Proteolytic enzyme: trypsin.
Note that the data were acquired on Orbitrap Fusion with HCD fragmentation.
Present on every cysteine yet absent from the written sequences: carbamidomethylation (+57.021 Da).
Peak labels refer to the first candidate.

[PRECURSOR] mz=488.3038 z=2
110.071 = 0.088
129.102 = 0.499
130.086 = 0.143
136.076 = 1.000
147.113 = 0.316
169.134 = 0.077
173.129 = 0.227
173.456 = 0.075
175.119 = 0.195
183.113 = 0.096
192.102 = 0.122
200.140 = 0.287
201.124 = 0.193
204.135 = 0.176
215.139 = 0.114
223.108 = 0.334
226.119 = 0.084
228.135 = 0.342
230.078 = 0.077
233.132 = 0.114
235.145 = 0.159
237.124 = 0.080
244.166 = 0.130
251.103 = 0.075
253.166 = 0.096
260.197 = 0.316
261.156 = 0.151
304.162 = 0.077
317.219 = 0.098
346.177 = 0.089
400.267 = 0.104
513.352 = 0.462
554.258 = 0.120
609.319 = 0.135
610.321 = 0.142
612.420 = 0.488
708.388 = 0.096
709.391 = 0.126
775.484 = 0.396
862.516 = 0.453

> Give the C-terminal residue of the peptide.
K, that is, lysine.

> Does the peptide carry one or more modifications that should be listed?
No, none.

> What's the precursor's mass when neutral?
By the relation M = (m/z − 1.00728) × 2, M is 974.593 Da.

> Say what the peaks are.
147.11 y1 | 244.17 y2 | 400.27 y3 | 513.35 y4 | 612.42 y5 | 775.48 y6 | 862.52 y7 | 201.12 b2 | 129.10 y1-H2O | 130.09 y1-NH3 | 183.11 b2-H2O | 346.18 b3-H2O | 173.13 a2 | 223.11 internal-SY-CO | 251.10 internal-SY | 136.08 Y immonium

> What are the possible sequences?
{"LSYVIRPK": 0.99}

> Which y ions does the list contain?
y1, y2, y3, y4, y5, y6 and y7.

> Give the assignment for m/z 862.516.
The peak at m/z 862.516 is assigned to y7, which represents the last 7 residues (SYVIRPK), charge 1+.

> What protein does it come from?
ABC transporter, substrate-binding protein, family 5 (HMPREF0397_0770, D5RC35), residues 507 to 514.